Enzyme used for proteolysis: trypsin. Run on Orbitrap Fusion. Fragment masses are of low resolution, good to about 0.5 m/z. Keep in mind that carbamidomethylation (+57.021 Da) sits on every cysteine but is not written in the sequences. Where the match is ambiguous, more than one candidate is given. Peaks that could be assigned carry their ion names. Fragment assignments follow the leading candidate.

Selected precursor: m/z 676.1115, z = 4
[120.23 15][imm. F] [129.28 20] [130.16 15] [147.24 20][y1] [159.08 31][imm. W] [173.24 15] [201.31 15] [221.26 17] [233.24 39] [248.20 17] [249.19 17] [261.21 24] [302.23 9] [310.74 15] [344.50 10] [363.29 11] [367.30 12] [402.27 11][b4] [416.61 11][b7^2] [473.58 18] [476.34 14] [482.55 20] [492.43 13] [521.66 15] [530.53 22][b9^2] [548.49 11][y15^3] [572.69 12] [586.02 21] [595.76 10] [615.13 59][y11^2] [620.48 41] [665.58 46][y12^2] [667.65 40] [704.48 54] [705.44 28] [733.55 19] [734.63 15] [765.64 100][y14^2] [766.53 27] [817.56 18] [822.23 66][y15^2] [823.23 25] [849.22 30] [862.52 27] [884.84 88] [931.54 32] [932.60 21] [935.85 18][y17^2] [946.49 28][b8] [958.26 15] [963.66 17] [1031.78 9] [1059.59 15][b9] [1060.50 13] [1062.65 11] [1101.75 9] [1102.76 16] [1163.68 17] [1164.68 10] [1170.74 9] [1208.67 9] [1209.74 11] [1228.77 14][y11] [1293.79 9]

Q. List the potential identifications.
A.
#1 KDGTPFWNLLTVTPIKDDQGNTIK | confident, 99%

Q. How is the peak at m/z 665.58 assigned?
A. The ion y12^2 gives the peak at m/z 665.58; it corresponds to the last 12 residues (TPIKDDQGNTIK), charge 2+.

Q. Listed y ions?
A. y1, y11, y12, y14, y15 and y17.

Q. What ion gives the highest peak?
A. At m/z 765.64 the ion is y14^2, which denotes the last 14 residues (TVTPIKDDQGNTIK), charge 2+.

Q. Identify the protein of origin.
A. Phototropin-2 (PHOT2, P93025), residues 205 to 228 (not unique: other genes encoding it, 1).